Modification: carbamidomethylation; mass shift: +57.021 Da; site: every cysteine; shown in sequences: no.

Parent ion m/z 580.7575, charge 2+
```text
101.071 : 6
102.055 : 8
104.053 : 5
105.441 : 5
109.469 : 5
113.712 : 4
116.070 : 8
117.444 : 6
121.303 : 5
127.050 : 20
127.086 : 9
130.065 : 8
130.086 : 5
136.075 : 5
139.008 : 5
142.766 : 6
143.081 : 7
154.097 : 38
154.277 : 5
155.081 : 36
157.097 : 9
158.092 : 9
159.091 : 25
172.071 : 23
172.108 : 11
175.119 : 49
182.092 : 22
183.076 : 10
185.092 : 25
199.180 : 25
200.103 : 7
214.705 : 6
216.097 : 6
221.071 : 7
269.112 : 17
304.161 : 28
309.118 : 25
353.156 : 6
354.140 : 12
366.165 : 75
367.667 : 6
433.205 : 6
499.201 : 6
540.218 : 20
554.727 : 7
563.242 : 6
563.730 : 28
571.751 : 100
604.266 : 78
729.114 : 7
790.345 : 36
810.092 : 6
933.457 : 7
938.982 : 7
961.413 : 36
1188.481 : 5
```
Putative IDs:
1) QAGNWGNEER | confident, 99%
Modified residues: none | Formula: C47H69N17O18 | Theoretical neutral mass: 1159.5006 Da | Share of listed intensity explained: 52% | Backbone bonds with an ion: 6 of 9 | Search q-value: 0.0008 | Protein match: Galectin (bma-lec-1, A0A0K0JMF7) | Residues: 207-216 | Organism: Brugia malayi | Precursor neutral mass: 1159.500 Da | Residues the ladder does not order: Q1-A2, G3-N4, G6-N7
Identified fragments: y1 +R (175.119) | y2 +E (304.161) | y3 +E (433.205) | y5 +GN (604.266) | y6 +W (790.345) | y8 +GN (961.413) | b2 +QA (200.103) | y1-NH3 (158.092) | b2-H2O (182.092) | b2-NH3 (183.076) | b4-H2O (353.156) | b4-NH3 (354.140) | b5-NH3 (540.218) | a1 (101.071) | a2 (172.108) | p-H2O(2+) (571.751) | internal GN (172.071) | imm E (102.055) | imm W (159.091)

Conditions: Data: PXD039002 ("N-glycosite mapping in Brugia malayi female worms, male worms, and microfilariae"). Organism of origin: Brugia malayi. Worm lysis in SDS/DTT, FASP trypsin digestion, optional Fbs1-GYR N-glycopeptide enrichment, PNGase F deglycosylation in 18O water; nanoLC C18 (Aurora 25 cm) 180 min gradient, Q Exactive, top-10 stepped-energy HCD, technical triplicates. Conditions of this sample: material: whole worms; time: adult female; treatment: PNGase F deglycosylation in 18O water; extract: total tryptic peptides (no enrichment). Enzymatic digestion was performed using trypsin. Instrument and fragmentation method: Q Exactive, HCD.